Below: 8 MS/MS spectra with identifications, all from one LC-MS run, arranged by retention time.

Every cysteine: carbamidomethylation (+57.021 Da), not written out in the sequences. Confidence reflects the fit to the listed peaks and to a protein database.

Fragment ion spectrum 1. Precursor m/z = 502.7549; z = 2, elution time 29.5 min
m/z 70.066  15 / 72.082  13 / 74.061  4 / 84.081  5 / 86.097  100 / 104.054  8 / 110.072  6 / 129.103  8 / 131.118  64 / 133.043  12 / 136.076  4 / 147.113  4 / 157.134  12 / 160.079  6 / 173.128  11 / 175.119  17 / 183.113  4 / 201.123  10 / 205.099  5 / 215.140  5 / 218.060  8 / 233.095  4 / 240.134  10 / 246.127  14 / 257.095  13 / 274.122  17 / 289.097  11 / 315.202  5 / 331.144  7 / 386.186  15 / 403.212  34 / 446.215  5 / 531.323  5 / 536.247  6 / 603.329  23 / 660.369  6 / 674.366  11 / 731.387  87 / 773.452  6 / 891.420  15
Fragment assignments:
y1	175.119
y3	403.212
y5	603.329
y6	674.366
y7	731.387
y8	891.420
y8²⁺	446.215
b2	274.122
b3	331.144
y3-NH3	386.186
a2	246.127
internal TV-CO	173.128
internal TV-H2O	183.113
internal TV	201.123
internal CG	218.060
internal CGA	289.097
imm P	70.066
imm V	72.082
imm T	74.061
imm L/I	86.097
imm M	104.054
imm C(cam)	133.043
Possible peptides:
- LCGATVPMR (prob. 0.99)
Modified residues: only the fixed ones

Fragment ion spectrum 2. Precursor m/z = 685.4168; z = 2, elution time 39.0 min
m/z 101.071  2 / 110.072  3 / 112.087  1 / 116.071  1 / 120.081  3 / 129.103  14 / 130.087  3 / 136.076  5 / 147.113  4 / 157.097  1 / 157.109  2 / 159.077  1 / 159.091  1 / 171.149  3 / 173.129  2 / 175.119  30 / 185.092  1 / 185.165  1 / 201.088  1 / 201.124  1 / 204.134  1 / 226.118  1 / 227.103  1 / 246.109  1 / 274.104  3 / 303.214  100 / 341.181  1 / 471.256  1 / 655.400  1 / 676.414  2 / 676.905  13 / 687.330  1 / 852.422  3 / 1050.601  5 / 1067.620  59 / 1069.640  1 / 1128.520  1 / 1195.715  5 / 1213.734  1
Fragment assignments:
y1	175.119
y2	303.214
y11	1213.734
b10	1067.620
b11	1195.715
y1-H2O	157.109
b10-NH3	1050.601
p-H2O²⁺	676.414
p-NH3²⁺	676.905
internal TG	159.077
imm R-NH3	112.087
Possible peptides:
- RLNTGLAIIDKR (prob. 0.90)
Modified residues: none

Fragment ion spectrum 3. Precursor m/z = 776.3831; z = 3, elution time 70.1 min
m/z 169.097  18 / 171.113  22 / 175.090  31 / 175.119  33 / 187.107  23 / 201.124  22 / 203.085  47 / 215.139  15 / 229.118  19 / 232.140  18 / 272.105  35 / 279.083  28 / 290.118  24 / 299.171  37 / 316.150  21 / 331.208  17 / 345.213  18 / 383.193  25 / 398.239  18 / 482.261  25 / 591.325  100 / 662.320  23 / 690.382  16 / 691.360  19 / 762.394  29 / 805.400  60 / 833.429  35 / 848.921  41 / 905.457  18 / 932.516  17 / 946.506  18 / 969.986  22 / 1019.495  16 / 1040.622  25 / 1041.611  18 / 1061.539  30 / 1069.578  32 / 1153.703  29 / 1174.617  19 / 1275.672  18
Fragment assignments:
y1	175.119
y2	232.140
y3	331.208
y5	591.325
y6	690.382
y8	932.516
y9	1069.578
y14²⁺	805.400
y15²⁺	848.921
y16²⁺	905.457
y17²⁺	969.986
b2	203.085
b3	290.118
b3-H2O	272.105
a2	175.090
internal SV-H2O	169.097
internal SV	187.107
internal LS	201.124
internal VE	229.118
internal SVE	316.150
Possible peptides:
- MASVELSPDEAQHELVPYVGR (prob. 0.99)
Modified residues: none

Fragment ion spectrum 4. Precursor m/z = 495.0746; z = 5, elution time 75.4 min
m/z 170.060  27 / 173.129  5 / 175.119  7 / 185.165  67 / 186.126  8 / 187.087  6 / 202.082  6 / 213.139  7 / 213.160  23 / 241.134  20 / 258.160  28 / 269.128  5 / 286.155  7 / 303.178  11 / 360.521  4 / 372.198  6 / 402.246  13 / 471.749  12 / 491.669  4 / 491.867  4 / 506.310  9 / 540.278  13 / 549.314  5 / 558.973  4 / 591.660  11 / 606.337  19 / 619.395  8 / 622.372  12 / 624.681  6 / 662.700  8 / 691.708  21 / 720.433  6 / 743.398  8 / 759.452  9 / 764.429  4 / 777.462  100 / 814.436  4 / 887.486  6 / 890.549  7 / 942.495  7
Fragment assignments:
y1	175.119
y3	303.178
y4	402.246
y5	549.314
y6	606.337
y7	743.398
y7²⁺	372.198
y8	814.436
y10	942.495
y10²⁺	471.749
y11²⁺	540.278
y11³⁺	360.521
y17³⁺	591.660
y18³⁺	624.681
y19³⁺	662.700
y20³⁺	691.708
b2	286.155
a2	258.160
p-NH3⁵⁺	491.669
p-NH3⁵⁺+i	491.867
Possible peptides:
- WVLSNVVERLPVHGAAHGFVAGR (prob. 0.99)
Modified residues: none
Another precursor seems to contribute: VIGTLALFR, 2+, precursor 495.31. Ions: b2 213.160, y4 506.310, y5 619.395, y7 777.462, y8 890.549

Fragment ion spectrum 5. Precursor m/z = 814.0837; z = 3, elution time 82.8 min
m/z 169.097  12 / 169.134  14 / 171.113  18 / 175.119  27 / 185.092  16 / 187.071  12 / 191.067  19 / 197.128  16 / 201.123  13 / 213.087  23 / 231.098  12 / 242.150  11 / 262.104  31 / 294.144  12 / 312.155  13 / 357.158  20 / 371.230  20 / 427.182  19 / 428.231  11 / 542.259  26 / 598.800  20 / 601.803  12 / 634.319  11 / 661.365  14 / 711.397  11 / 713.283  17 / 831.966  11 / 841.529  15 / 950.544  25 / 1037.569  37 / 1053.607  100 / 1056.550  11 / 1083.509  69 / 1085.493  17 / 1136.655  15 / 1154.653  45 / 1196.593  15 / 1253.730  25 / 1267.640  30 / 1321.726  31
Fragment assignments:
y1	175.119
y8	950.544
y9	1037.569
y10	1136.655
y12	1321.726
y12²⁺	661.365
y15²⁺	831.966
b2	231.098
b2-H2O	213.087
b3-H2O	312.155
b4-H2O	427.182
Possible peptides:
- ETVDFGELEVGQVSPEHLVTVR (prob. 0.90)
Modified residues: none

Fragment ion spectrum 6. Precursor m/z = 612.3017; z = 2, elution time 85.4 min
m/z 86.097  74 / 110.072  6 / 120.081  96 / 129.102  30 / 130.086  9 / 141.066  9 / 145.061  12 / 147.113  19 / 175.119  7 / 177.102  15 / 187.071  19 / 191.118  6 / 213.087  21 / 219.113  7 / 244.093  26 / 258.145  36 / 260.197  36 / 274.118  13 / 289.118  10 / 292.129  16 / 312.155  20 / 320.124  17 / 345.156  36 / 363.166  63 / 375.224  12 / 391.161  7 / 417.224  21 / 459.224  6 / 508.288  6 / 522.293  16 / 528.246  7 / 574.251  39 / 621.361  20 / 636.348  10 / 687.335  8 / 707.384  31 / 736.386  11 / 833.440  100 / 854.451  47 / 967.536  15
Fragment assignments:
y1	147.113
y3	375.224
y4	522.293
y7	833.440
y7²⁺	417.224
b2	187.071
b3	244.093
b4	391.161
y1-H2O	129.102
y1-NH3	130.086
a4	363.166
internal VPD	312.155
internal FVPD	459.224
imm F	120.081
Possible peptides:
- EGGFVPDFEVK (prob. 0.95)
Modified residues: none
Another precursor seems to contribute: SGLLFAQFVSR, 2+, precursor 612.84. Ions: b2 145.061, y1 175.119, b3 258.145, y4 508.288, y5 636.348, y6 707.384, y7 854.451, y8 967.536

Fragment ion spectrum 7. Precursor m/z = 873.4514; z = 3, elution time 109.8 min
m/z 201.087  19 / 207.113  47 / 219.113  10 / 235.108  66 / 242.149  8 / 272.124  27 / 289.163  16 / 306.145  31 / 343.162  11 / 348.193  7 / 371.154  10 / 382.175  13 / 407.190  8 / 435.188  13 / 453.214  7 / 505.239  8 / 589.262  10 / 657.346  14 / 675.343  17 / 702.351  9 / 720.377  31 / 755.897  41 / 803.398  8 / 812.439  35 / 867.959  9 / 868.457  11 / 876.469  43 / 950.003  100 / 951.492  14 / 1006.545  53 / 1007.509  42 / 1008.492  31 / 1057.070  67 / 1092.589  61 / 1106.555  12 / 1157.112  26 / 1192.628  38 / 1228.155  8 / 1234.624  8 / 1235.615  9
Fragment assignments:
y5	657.346
y12²⁺	720.377
y13²⁺	755.897
y14²⁺	812.439
y15²⁺	876.469
y16²⁺	950.003
y17²⁺	1006.545
y18²⁺	1057.070
y19²⁺	1092.589
y20²⁺	1157.112
y21²⁺	1192.628
y22²⁺	1228.155
b2	235.108
b3	306.145
b4	435.188
y15-NH3²⁺	867.959
b6-H2O	589.262
b7-H2O	702.351
a2	207.113
a4	407.190
internal AE	201.087
internal QL	242.149
internal AAE	272.124
internal AAEA	343.162
y15-NH3²⁺+i	868.457
Possible peptides:
- YAAEATLFQLAGQLEQARPWAQR (prob. 0.99)
Modified residues: none

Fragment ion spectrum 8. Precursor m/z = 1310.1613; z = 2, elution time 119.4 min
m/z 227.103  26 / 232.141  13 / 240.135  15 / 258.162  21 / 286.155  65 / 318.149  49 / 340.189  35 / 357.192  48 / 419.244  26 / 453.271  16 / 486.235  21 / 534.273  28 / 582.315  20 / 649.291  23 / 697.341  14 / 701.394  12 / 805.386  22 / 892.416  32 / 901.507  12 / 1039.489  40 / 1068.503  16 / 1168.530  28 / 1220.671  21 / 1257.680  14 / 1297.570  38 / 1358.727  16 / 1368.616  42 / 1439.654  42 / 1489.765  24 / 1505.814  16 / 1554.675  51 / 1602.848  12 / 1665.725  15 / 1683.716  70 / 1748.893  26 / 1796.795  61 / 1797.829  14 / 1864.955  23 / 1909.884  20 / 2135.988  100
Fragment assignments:
y2	232.141
y6	701.394
y8	901.507
y12	1257.680
y13	1358.727
y14	1489.765
y15	1602.848
y17	1864.955
Possible peptides:
- GPGQQTSVDFLMTGDLASIIQEVGR (prob. 0.90)
Modified residues: none

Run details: Source species: Myxococcus xanthus DK 1622. Conditions of this sample: strain: DK1622 derivative. Proteins were digested with trypsin. Run on Q Exactive.